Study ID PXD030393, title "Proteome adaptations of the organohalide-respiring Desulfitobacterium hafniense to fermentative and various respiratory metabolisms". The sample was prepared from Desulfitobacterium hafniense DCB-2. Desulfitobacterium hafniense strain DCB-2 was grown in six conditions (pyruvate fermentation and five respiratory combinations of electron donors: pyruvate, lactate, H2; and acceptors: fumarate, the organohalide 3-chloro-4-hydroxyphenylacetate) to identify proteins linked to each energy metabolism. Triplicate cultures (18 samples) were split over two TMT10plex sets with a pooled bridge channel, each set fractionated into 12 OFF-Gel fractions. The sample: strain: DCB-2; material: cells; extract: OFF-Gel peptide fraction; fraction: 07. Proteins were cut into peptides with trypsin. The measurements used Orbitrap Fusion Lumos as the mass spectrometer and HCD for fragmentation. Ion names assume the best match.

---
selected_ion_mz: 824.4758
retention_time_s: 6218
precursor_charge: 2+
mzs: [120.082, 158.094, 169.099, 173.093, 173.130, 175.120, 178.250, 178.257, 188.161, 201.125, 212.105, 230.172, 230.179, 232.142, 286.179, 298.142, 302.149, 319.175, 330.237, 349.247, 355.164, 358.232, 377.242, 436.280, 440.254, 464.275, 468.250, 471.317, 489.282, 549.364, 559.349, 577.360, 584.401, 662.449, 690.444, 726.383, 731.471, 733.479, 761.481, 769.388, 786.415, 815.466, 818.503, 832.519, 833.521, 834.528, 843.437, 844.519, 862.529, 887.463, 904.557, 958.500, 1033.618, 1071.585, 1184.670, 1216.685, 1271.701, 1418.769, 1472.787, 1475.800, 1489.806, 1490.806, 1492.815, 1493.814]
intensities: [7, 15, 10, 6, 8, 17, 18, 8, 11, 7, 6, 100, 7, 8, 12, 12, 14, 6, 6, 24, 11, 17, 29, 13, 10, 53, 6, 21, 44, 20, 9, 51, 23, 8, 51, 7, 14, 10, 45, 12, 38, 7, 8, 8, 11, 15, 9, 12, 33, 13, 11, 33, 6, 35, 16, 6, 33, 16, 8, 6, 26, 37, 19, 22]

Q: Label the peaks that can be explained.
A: 175.12 (y1); 232.14 (y2); 319.18 (y3); 489.28 (y5); 786.42 (y8); 887.46 (y9); 958.50 (y10); 1071.59 (y11); 1184.67 (y12); 1271.70 (y13); 377.24 (b1); 464.28 (b2); 577.36 (b3); 690.44 (b4); 761.48 (b5); 862.53 (b6); 1216.69 (b10); 158.09 (y1-NH3); 302.15 (y3-NH3); 769.39 (y8-NH3); 559.35 (b3-H2O); 844.52 (b6-H2O); 349.25 (a1); 436.28 (a2); 549.36 (a3); 662.45 (a4); 815.47 (parent-H2O++); 169.10 (int(PA)); 173.09 (int(AT)); 173.13 (int(SL-CO)); 201.13 (int(SL)); 286.18 (int(LAT)); 298.14 (int(PAE)); 355.16 (int(PAEG)); 468.25 (int(PAEGL)); 120.08 (immonium F); 230.17 (tag ion)

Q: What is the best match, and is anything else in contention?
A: (+229.16)-FSLLATPAEGLSGR (confident, 99%)

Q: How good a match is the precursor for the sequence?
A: theoretical_mz=824.4670; error=+10.7 ppm.

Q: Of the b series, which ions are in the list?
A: b1, b2, b3, b4, b5, b6 and b10.